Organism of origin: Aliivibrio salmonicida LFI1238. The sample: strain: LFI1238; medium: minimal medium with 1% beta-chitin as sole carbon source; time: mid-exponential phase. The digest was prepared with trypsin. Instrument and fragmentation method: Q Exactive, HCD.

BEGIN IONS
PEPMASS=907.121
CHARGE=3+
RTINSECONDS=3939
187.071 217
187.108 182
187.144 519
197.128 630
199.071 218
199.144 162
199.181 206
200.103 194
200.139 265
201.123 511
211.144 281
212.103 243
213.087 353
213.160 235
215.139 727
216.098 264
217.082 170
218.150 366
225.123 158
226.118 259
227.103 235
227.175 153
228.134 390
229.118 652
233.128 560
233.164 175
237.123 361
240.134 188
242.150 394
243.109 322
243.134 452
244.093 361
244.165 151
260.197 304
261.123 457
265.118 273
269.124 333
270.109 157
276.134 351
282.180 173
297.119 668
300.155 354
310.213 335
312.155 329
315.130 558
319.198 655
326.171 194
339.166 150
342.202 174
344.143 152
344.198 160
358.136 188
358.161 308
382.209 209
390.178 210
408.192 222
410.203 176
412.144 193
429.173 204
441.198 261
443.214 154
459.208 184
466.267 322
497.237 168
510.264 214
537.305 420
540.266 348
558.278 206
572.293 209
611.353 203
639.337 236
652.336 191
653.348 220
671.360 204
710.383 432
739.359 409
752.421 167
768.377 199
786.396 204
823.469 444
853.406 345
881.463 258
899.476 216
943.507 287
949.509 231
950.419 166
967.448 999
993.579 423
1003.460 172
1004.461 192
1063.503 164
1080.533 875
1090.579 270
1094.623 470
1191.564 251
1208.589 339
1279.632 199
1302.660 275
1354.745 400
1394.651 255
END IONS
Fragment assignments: 218.150 y_2 | 319.198 y_3 | 466.267 y_4 | 537.305 y_5 | 652.336 y_6 | 739.359 y_7 | 853.406 y_8 | 967.448 y_9 | 1080.533 y_10 | 1208.589 y_11 | 1279.632 y_12 | 1394.651 y_13 | 215.139 b_2 | 572.293 b_5 | 671.360 b_6 | 899.476 b_8 | 200.139 y_2-H2O | 201.123 y_2-NH3 | 225.123 y_4-NH3 2+ | 950.419 y_9-NH3 | 1063.503 y_10-NH3 | 1191.564 y_11-NH3 | 197.128 b_2-H2O | 310.213 b_3-H2O | 653.348 b_6-H2O | 752.421 b_7-H2O | 881.463 b_8-H2O | 187.144 a_2 | 243.109 ANG internal | 244.093 GAD internal | 315.130 DAQ internal | 342.202 VEI internal | 344.143 EDV internal | 358.136 NGAD internal | 358.161 IED internal | 443.214 EDVV internal | 459.208 TIED internal
Candidates:
1. LTIEDVVEIANGADAQLNNSDAFTAK, 0.99
Modified residues: none | Cleavages seen: 16 of 25 | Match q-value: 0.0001 | Organism: Aliivibrio salmonicida | Precursor neutral mass: 2718.341 Da